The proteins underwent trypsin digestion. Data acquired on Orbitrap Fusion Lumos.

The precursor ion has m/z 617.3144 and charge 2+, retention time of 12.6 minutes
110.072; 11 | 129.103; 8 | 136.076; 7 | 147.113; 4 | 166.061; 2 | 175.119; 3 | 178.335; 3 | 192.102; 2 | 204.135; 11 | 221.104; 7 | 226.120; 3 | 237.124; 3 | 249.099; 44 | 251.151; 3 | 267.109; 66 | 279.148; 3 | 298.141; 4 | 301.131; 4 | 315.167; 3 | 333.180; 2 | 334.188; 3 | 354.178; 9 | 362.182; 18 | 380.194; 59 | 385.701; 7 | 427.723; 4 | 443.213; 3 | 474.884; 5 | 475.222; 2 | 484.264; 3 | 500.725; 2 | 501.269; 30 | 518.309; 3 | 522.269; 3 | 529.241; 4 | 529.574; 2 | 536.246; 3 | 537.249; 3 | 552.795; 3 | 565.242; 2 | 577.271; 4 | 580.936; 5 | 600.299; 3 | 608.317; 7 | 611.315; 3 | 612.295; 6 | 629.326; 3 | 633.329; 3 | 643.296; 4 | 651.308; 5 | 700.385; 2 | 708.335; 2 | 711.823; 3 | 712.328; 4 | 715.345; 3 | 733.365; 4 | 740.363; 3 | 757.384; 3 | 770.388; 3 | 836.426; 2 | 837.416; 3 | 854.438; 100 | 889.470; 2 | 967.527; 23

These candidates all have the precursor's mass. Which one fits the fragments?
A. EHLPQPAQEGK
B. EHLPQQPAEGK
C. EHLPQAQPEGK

Select B (EHLPQQPAEGK).

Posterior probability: 99%
Assigned peaks: 110.072 Imm-H | 129.103 y1-H2O | 147.113 y1 | 204.135 y2 | 226.120 int(PQ) | 249.099 b2-H2O | 251.151 int(HL) | 267.109 b2 | 298.141 int(PAE) | 315.167 y6++ | 333.180 y3 | 354.178 int(PQQ) | 362.182 b3-H2O | 380.194 b3 | 427.723 y8++ | 484.264 y9++ | 501.269 y5 | 522.269 int(PQQPA) | 552.795 y10++ | 608.317 precursor-H2O++ | 611.315 y6-H2O | 612.295 y6-NH3 | 629.326 y6 | 651.308 int(PQQPAE) | 733.365 b6 | 740.363 y7-NH3 | 757.384 y7 | 836.426 y8-H2O | 837.416 y8-NH3 | 854.438 y8 | 967.527 y9